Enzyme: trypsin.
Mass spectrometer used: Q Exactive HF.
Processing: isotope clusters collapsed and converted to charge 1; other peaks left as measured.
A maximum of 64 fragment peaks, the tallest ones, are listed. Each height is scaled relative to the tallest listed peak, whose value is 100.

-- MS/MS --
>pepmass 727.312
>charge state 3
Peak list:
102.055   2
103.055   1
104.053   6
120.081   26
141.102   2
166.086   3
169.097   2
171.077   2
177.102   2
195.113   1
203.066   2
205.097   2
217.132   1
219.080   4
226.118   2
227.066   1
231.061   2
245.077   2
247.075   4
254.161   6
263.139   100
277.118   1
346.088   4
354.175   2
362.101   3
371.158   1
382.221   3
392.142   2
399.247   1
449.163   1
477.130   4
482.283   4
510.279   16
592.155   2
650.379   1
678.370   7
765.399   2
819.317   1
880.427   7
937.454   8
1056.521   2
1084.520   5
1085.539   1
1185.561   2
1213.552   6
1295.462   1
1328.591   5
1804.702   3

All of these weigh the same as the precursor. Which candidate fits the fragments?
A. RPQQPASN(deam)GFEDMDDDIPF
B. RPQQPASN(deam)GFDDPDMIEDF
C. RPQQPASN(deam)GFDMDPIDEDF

Result: A, RPQQPASN(deam)GFEDMDDDIPF. Count the b and y ions that match: 13 for A, 9 for B and 9 for C.

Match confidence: 99%
Fragment ions: 263.139 -> y2, 120.081 -> immonium F, 510.279 -> b4, 937.454 -> b9, 880.427 -> b8, 678.370 -> b6, 254.161 -> b2, 1213.552 -> b11, 104.053 -> immonium M, 1328.591 -> b12, 1084.520 -> b10, 482.283 -> a4, 219.080 -> int. DM-CO, 477.130 -> int. DMDD, 247.075 -> int. DM, 346.088 -> int. DDD, 382.221 -> b3, 1804.702 -> b16, 362.101 -> int. DMD, 166.086 -> y1, 231.061 -> int. DD, 765.399 -> b7, 177.102 -> int. GF-CO, 1185.561 -> a11, 1056.521 -> a10, 245.077 -> int. ED, 141.102 -> int. PA-CO, 102.055 -> immonium E, 205.097 -> int. GF, 226.118 -> int. PQ, 354.175 -> int. PQQ, 169.097 -> int. PA, 203.066 -> int. SN(deam), 277.118 -> int. FE, 227.066 -> int. ED-H2O, 449.163 -> int. N(deam)GFE, 371.158 -> int. PASN(deam)